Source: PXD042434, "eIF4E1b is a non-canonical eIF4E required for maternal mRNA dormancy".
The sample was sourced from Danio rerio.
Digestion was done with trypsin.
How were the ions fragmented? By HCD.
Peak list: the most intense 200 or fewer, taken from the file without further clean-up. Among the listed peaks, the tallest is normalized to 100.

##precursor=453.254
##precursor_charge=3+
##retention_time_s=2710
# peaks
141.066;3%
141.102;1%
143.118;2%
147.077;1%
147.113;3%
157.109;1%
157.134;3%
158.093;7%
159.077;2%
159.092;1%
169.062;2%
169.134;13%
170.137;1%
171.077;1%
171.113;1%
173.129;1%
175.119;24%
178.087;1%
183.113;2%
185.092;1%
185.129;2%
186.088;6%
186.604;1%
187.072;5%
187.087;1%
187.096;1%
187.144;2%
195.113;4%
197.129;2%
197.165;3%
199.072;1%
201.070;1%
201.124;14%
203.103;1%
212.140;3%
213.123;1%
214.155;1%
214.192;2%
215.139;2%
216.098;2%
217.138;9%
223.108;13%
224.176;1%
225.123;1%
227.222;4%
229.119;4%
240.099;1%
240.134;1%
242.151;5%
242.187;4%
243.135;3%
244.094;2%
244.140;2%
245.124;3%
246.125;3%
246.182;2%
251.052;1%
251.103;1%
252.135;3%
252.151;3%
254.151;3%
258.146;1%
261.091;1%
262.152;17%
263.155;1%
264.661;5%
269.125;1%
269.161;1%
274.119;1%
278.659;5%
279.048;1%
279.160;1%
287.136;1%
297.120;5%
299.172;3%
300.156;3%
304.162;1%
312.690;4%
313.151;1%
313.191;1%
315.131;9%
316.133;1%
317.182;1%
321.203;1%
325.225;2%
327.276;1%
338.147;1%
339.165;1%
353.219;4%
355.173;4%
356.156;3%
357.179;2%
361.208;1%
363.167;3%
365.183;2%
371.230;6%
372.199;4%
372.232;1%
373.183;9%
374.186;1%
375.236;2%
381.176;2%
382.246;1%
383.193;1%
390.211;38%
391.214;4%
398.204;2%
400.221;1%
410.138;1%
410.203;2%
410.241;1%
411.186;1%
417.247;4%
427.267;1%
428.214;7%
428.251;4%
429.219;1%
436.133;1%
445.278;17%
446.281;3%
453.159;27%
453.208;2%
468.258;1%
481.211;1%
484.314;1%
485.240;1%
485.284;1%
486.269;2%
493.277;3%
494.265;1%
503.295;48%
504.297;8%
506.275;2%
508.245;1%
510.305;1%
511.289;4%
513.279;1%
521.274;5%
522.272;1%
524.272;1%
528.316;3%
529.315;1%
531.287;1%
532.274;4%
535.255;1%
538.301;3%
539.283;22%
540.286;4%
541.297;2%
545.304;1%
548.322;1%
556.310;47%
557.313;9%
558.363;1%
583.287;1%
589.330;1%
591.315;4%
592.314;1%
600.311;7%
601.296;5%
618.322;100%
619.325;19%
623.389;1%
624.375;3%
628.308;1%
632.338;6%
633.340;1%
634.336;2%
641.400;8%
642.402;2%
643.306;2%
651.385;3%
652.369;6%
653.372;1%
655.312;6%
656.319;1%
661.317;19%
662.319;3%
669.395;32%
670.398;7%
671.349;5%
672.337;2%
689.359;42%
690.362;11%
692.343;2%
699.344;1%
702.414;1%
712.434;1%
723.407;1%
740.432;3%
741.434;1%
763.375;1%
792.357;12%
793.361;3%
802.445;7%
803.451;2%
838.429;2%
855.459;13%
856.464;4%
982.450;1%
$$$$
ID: KLEGQLADLQSR (confidence 0.99)
Monoisotopic mass: 1356.7361 Da | Matched intensity: 68% | Bond coverage: 10 of 11 | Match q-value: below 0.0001 | Observed mass: 1356.740 Da
Explained peaks: 157.11 -> y1-H2O, 157.13 -> int LA-CO, 158.09 -> y1-NH3, 159.08 -> int EG-CO, 169.06 -> int EG-H2O, 175.12 -> y1, 185.13 -> int LA, 186.09 -> int GQ, 186.60 -> y3-H2O++, 187.07 -> int EG, 187.10 -> y3-NH3++, 201.12 -> int DL-CO, 214.16 -> int QL-CO, 214.19 -> a2, 215.14 -> int LE-CO, 216.10 -> int QS, 224.18 -> b2-H2O, 225.12 -> int LE-H2O, 229.12 -> int DL, 242.15 -> int QL, 242.19 -> b2, 243.14 -> int LE, 244.14 -> y2-H2O, 245.12 -> y2-NH3, 252.15 -> y4++, 262.15 -> y2, 263.16 -> y2 isotope, 278.66 -> b5++, 279.16 -> b5++ isotope, 297.12 -> int EGQ-H2O, 299.17 -> int GQL, 300.16 -> int LEG, 315.13 -> int EGQ, 316.13 -> int EGQ isotope, 353.22 -> b3-H2O, 357.18 -> int DLQ, 371.23 -> b3, 372.20 -> y3-H2O, 372.23 -> b3 isotope, 373.18 -> y3-NH3, 374.19 -> y3-NH3 isotope, 390.21 -> y3, 391.21 -> y3 isotope, 410.24 -> b4-H2O, 428.21 -> int LEGQ, 428.25 -> b4, 429.22 -> int LEGQ isotope, 485.28 -> y4-H2O, 486.27 -> y4-NH3, 494.27 -> y9++, 503.30 -> y4, 504.30 -> y4 isotope, 528.32 -> a5, 529.32 -> a5 isotope, 538.30 -> b5-H2O, 539.28 -> b5-NH3, 540.29 -> b5-NH3 isotope, 556.31 -> b5, 557.31 -> b5 isotope, 600.31 -> y5-H2O, 601.30 -> y5-NH3, 618.32 -> y5, 619.33 -> y5 isotope, 641.40 -> a6, 642.40 -> a6 isotope, 651.39 -> b6-H2O, 652.37 -> b6-NH3, 653.37 -> b6-NH3 isotope, 669.40 -> b6, 670.40 -> b6 isotope, 671.35 -> y6-H2O, 672.34 -> y6-NH3, 689.36 -> y6, 690.36 -> y6 isotope, 712.43 -> a7, 723.41 -> b7-NH3, 740.43 -> b7, 741.43 -> b7 isotope, 802.45 -> y7, 803.45 -> y7 isotope, 838.43 -> b8-NH3, 855.46 -> b8, 856.46 -> b8 isotope